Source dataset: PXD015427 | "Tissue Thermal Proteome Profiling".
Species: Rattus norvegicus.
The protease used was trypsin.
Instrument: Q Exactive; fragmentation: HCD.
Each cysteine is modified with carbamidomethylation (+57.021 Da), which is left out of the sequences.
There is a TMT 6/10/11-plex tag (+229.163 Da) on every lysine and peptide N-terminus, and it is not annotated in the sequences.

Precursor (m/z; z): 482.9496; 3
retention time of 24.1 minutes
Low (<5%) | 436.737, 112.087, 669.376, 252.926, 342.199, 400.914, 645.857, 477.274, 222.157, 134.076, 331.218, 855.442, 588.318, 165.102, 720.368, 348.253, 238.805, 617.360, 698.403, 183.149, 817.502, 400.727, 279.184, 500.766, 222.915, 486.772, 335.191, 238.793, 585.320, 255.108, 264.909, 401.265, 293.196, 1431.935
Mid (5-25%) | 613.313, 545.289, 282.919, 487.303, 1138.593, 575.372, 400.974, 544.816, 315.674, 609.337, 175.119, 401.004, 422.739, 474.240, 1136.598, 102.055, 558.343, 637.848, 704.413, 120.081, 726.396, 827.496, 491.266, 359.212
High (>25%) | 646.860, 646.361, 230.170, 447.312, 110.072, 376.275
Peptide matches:
#1 EDRLEQAK, probability 99%
Share of listed intensity explained: 37%
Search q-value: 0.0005
Protein match: Stimulator of interferon genes protein (Sting1, F1M391)
Species: Rattus norvegicus
Measured neutral mass: 1445.827 Da
Order not shown by the fragments: none
Annotated peaks: 376.275 -> y1, 447.312 -> y2, 575.372 -> y3, 704.413 -> y4, 817.502 -> y5, 487.303 -> y6++, 544.816 -> y7++, 359.212 -> b1, 474.240 -> b2, 315.674 -> b3++, 436.737 -> b5++, 500.766 -> b6++, 558.343 -> y3-NH3, 613.313 -> b3-NH3, 726.396 -> b4-NH3, 855.442 -> b5-NH3, 331.218 -> a1, 477.274 -> p-NH3+++, 102.055 -> imm(E), 112.087 -> imm(R-NH3), 230.170 -> intact tag